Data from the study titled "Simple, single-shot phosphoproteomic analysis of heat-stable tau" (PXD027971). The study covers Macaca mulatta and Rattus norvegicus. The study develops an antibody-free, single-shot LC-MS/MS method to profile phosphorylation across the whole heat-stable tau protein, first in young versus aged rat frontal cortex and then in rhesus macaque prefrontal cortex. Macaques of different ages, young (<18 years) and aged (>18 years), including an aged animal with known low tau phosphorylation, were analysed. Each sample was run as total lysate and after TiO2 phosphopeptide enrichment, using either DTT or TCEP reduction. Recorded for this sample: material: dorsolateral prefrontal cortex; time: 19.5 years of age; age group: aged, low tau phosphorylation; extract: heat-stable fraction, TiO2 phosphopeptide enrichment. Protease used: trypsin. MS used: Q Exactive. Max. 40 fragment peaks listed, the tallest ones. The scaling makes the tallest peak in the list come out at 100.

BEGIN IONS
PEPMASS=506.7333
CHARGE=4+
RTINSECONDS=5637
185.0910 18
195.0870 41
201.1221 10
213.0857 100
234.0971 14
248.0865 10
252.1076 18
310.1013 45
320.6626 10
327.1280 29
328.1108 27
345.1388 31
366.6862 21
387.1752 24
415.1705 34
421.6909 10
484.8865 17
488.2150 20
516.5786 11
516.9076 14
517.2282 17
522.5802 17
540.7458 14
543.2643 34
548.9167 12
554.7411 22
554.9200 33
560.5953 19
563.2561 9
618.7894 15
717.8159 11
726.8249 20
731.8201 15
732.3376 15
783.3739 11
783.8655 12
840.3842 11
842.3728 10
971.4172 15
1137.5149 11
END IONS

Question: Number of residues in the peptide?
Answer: 18 residues long.

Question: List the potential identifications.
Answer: HGGYKPSDEHKTDLNPDN
Assignment confidence: 99%

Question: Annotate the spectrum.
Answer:
m/z 185.0910: PS internal
m/z 195.0870: b2
m/z 213.0857: PD internal
m/z 234.0971: b3-H2O
m/z 248.0865: y2
m/z 252.1076: b3
m/z 320.6626: b6++
m/z 327.1280: y3-H2O
m/z 328.1108: y3-NH3
m/z 345.1388: y3
m/z 387.1752: a4
m/z 415.1705: b4
m/z 421.6909: b8++
m/z 484.8865: b13+++
m/z 522.5802: b14+++
m/z 543.2643: b5
m/z 554.7411: b10++
m/z 560.5953: b15+++
m/z 618.7894: b11++
m/z 717.8159: b13-H2O++
m/z 726.8249: b13++
m/z 783.3739: b14++
m/z 840.3842: b15++
m/z 842.3728: b8
m/z 971.4172: b9